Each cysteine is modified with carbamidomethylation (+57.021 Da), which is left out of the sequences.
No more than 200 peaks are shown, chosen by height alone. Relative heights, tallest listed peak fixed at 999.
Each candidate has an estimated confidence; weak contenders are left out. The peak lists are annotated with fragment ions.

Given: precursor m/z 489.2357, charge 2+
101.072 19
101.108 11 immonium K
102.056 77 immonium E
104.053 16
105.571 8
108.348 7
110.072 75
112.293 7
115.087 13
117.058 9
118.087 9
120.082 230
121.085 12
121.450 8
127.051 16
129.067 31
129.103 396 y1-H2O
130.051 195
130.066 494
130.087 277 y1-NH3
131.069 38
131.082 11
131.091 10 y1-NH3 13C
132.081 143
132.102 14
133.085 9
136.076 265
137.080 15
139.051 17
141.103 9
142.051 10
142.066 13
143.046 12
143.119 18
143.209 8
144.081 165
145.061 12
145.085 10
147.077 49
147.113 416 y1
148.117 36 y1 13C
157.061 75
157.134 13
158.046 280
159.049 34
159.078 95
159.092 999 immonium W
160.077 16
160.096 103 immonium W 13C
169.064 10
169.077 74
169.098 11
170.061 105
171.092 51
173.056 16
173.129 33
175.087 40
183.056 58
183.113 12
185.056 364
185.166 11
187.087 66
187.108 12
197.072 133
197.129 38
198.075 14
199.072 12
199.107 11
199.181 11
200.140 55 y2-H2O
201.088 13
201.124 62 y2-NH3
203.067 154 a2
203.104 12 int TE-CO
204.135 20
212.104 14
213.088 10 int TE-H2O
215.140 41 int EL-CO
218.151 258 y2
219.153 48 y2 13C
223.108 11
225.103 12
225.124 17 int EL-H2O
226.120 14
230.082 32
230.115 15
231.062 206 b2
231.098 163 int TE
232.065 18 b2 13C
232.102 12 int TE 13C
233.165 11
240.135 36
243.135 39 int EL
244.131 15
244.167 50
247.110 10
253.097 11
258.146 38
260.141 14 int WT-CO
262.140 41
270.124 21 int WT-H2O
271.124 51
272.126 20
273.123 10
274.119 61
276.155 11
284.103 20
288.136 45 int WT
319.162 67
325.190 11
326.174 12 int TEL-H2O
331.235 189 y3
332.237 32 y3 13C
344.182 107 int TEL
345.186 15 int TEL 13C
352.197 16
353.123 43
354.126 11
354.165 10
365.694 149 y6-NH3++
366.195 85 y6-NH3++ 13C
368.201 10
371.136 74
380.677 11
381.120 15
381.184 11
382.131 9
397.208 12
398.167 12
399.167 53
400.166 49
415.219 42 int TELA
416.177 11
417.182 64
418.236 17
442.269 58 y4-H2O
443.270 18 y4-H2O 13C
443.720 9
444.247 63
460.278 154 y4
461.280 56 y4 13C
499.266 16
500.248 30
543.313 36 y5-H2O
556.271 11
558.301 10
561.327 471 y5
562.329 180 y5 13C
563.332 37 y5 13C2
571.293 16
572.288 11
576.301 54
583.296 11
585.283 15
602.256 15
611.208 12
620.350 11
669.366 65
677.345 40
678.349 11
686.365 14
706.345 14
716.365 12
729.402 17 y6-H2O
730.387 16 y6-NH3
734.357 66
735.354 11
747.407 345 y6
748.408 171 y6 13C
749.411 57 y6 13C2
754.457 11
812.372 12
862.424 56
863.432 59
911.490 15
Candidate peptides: {"N[+0.9840]DWTELAK": "secure"}
Precursor error: +6.8 ppm; Bonds covered: 6 of 7; Protein: Dihydropyrimidine dehydrogenase [NADP(+)] (DPYD, Q12882); Position in protein: 648-655; Precursor neutral mass: 976.457 Da

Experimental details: The sample originates from Homo sapiens. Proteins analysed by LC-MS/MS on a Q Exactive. Sample conditions: method: Q Exactive, LC-MS/MS. The proteins underwent trypsin digestion. Method used for fragmentation: HCD.